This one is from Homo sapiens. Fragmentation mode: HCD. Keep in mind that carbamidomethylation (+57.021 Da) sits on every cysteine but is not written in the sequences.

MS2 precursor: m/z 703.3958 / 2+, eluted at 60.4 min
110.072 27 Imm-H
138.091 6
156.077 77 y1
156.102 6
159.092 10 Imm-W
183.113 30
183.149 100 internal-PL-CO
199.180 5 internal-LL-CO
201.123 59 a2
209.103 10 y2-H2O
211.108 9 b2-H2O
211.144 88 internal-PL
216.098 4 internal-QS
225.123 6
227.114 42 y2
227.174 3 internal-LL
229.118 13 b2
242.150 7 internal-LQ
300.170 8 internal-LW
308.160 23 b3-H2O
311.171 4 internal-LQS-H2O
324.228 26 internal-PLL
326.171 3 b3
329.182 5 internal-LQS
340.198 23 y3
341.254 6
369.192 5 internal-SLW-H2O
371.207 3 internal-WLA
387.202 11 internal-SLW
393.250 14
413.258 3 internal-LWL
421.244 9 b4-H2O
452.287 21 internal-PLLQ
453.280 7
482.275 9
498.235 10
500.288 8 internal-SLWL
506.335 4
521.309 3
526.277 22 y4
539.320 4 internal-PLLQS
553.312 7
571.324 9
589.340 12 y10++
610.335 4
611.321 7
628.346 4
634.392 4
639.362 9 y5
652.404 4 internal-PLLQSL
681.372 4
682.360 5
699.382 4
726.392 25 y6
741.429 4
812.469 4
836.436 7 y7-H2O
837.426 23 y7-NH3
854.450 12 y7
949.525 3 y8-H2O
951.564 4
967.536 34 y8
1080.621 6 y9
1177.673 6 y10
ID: EVPLLQSLWLAH, probability 0.99
Chemical formula: C67H104N16O17 | Error: +0.4 ppm | Matched intensity: 83% | Backbone bonds with an ion: 10 of 11 | Protein: Immunoglobulin superfamily containing leucine-rich repeat protein (ISLR, O14498) | Residues: 72-83 | Taxon: Homo sapiens | Stretches of unproven order: E1-V2